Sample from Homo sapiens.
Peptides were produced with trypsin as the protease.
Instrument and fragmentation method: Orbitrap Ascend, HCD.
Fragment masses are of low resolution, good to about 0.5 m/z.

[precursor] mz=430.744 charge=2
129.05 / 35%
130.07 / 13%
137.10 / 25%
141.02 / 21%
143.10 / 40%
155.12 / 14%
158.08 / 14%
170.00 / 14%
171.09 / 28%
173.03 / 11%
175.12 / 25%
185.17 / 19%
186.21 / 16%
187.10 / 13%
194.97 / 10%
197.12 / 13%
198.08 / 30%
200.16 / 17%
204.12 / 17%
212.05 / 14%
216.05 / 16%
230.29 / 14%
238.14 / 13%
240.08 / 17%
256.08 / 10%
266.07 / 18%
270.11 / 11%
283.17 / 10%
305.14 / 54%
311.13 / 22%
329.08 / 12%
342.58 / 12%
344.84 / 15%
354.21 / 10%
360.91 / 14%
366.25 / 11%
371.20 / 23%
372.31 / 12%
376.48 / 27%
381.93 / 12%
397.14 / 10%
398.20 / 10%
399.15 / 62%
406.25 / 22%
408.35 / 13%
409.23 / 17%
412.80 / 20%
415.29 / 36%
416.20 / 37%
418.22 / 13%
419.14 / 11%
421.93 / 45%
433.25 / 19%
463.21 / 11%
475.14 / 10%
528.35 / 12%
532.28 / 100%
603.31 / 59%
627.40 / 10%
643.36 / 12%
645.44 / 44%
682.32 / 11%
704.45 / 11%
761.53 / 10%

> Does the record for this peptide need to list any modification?
The answer is no.

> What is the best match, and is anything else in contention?
KSIAQDAK
Probability: 90%

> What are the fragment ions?
532.28 (y5) | 645.44 (y6) | 216.05 (b2) | 329.08 (b3) | 528.35 (b5) | 643.36 (b6) | 129.05 (y1-18) | 200.16 (y2-18) | 198.08 (b2-18) | 311.13 (b3-18) | 421.93 (parent-18^2)